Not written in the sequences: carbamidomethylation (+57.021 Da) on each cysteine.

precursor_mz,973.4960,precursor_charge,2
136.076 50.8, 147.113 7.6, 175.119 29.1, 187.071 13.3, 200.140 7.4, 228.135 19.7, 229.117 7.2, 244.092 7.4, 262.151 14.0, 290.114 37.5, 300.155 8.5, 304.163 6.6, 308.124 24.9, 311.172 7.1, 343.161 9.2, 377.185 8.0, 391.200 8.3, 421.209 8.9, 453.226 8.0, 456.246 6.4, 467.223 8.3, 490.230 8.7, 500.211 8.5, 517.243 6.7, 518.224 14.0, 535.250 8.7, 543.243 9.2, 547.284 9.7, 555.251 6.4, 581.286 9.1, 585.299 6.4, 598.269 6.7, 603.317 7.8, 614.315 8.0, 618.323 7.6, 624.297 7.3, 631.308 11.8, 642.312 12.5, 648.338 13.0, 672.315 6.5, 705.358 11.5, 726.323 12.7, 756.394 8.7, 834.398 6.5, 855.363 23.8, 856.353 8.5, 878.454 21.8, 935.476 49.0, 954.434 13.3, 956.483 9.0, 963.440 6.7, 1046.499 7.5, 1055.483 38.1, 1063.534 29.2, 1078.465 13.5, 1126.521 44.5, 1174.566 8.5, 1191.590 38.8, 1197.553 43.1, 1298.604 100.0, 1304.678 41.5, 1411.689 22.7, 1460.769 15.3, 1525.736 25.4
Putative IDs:
1. GELDAGVLQQGPSLQFMR: firm
Theoretical neutral mass: 1944.9727 Da
Matched intensity: 33%
Backbone bonds with an ion: 12 of 17
Source protein: TUG ubiquitin-like domain-containing protein (Esi_0245_0032, D7FT66)
Location: 126-143
Taxon: Ectocarpus siliculosus
Residues the ladder does not order: G1-E2, D4-A5, P12-L14, F16-M17
Labelled peaks: 935.476 y8; 1304.678 y11; 1191.590 y10; 1063.534 y9; 175.119 y1; 878.454 y7; 228.135 int(AGV); 1460.769 y13; 187.071 b2; 642.312 b7; 343.161 int(DAGV); 543.243 b6; 581.286 y4; 300.155 b3; 1174.566 y10-NH3; 614.315 a7; 453.226 y3; 1046.499 y9-NH3; 244.092 int(DAG); 624.297 b7-H2O
Apparently also in the isolation window: GSYLNITAATVEQMYER (2+), giving 304.163 y2; 308.124 b3; 421.209 b4; 467.223 y3; 535.250 b5; 598.269 y4; 648.338 b6; 726.323 y5; 855.363 y6; 954.434 y7; 1055.483 y8; 1126.521 y9; 1197.553 y10; 1298.604 y11; 1411.689 y12; 1525.736 y13

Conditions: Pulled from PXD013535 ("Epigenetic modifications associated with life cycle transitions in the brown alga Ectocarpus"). Material from Ectocarpus siliculosus was analysed. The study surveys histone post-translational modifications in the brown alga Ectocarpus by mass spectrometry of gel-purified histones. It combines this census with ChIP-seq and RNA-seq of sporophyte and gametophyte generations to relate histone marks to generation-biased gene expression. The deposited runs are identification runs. Cleavage enzyme: trypsin. Setup: Q Exactive HF-X, HCD.